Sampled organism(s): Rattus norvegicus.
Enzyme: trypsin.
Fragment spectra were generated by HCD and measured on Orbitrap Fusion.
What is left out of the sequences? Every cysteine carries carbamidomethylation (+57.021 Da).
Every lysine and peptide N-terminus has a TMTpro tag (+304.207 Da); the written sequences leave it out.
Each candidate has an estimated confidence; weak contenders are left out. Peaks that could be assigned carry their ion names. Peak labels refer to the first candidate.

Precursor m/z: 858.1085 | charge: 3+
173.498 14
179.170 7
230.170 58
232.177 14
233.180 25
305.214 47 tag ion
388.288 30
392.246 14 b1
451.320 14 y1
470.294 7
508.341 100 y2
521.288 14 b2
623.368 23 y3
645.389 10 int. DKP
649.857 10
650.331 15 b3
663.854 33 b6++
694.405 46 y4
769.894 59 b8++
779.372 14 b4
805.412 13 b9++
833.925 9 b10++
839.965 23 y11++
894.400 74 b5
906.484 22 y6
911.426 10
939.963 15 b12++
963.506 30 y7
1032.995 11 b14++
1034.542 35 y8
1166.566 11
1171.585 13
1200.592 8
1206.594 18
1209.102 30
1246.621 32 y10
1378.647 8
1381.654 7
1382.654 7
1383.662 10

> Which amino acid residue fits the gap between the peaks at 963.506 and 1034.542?
The gap comes to 71.036. The residue that fits is alanine (A), residue mass 71.037.

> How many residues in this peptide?
Residues: 16.

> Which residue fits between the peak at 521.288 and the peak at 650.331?
The peaks are 129.043 apart, matching glutamate (E) with residue mass 129.043.

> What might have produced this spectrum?
SEEEDKPDAGPDADGK [99%]

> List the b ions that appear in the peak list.
b1, b2, b3, b4, b5, b6, b8, b9, b10, b12 and b14.

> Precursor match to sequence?
Compared with the calculated m/z (858.1113), the error amounts to -3.3 ppm.

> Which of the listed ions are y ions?
y1, y2, y3, y4, y6, y7, y8, y10 and y11.